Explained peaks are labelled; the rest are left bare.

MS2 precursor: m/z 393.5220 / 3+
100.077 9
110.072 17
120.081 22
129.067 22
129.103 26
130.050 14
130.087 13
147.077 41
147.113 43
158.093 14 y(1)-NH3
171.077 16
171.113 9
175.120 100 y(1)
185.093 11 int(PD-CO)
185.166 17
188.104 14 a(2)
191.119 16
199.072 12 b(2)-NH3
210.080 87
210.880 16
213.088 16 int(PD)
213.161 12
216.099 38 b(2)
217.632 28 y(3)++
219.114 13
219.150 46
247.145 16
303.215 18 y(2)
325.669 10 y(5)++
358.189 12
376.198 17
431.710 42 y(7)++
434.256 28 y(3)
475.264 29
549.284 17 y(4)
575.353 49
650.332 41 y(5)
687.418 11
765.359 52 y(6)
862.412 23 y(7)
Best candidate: TNTPDTDMKR
Reliability: very strong, 99%
Lower-ranked matches: none
Modifications: none
Monoisotopic mass: 1177.5397 Da
Mass error: +3.8 ppm
Bonds covered: 8 of 9
Protein match: Hydroxysteroid dehydrogenase-like protein 2 (Hsdl2, Q9VB10)
Order not shown by the fragments: T1-N2

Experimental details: Sample organism: Drosophila melanogaster. Proteins were digested with trypsin. The experiment used HCD for fragmentation.